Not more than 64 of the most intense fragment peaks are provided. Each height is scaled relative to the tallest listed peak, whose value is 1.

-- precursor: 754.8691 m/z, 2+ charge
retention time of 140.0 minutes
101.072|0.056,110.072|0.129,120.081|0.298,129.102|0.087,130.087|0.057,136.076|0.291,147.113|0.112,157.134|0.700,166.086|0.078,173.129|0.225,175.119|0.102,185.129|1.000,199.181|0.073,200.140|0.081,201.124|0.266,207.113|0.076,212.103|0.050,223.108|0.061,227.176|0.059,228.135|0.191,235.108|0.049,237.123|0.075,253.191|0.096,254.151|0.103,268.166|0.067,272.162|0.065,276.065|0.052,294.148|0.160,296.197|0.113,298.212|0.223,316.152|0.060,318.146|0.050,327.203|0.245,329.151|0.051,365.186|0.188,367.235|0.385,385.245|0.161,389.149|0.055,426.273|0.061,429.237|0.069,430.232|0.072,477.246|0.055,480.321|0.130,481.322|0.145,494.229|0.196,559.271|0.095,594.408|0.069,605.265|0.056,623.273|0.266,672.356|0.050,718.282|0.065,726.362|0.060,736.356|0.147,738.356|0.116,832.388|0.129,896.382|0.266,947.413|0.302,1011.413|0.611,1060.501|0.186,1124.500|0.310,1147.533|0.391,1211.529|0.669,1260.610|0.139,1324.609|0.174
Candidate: ALLSLDC(cam)IEEAM(ox)K
Confidence: firm
Mods: carbamidomethylation on C7 and oxidation on M12
Chemical formula: C63H109N15O23S2
Precursor mass error: -1.7 ppm
Matched intensity: 74%
Bonds covered: 11 of 12
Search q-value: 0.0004
Protein match: Leucine rich pentatricopeptide repeat containing (LRPPRC, A0A8V0ZKH6)
Protein's organism: Gallus gallus
Precursor neutral mass: 1507.724 Da
Residues the ladder does not order: A1-L2
Fragment matches:
101.072|0.056 <n/a>,110.072|0.129 <n/a>,120.081|0.298 <n/a>,129.102|0.087 <y1-H2O>,130.087|0.057 <y1-NH3>,136.076|0.291 <n/a>,147.113|0.112 <y1>,157.134|0.700 <a2>,166.086|0.078 <n/a>,173.129|0.225 <internal-LS-CO>,175.119|0.102 <n/a>,185.129|1.000 <b2>,199.181|0.073 <internal-LL-CO>,200.140|0.081 <n/a>,201.124|0.266 <internal-LS>,207.113|0.076 <n/a>,212.103|0.050 <n/a>,223.108|0.061 <n/a>,227.176|0.059 <internal-LL>,228.135|0.191 <n/a>,235.108|0.049 <n/a>,237.123|0.075 <n/a>,253.191|0.096 <n/a>,254.151|0.103 <n/a>,268.166|0.067 <n/a>,272.162|0.065 <n/a>,276.065|0.052 <internal-DC(cam)>,294.148|0.160 <y2>,296.197|0.113 <n/a>,298.212|0.223 <b3>,316.152|0.060 <internal-SLD>,318.146|0.050 <n/a>,327.203|0.245 <n/a>,329.151|0.051 <n/a>,365.186|0.188 <y3>,367.235|0.385 <b4-H2O>,385.245|0.161 <b4>,389.149|0.055 <internal-LDC(cam)>,426.273|0.061 <n/a>,429.237|0.069 <internal-LSLD>,430.232|0.072 <y4-CH4SO>,477.246|0.055 <n/a>,480.321|0.130 <b5-H2O>,481.322|0.145 <n/a>,494.229|0.196 <y4>,559.271|0.095 <y5-CH4SO>,594.408|0.069 <n/a>,605.265|0.056 <y5-H2O>,623.273|0.266 <y5>,672.356|0.050 <y6-CH4SO>,718.282|0.065 <n/a>,726.362|0.060 <n/a>,736.356|0.147 <y6>,738.356|0.116 <n/a>,832.388|0.129 <y7-CH4SO>,896.382|0.266 <y7>,947.413|0.302 <y8-CH4SO>,1011.413|0.611 <y8>,1060.501|0.186 <y9-CH4SO>,1124.500|0.310 <y9>,1147.533|0.391 <y10-CH4SO>,1211.529|0.669 <y10>,1260.610|0.139 <y11-CH4SO>,1324.609|0.174 <y11>

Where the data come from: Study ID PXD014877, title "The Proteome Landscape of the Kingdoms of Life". Recorded for this sample: organism: Gallus gallus; fraction: high-pH fraction 7. Proteolysis was carried out with trypsin. Instrument: Q Exactive (fragmentation by HCD).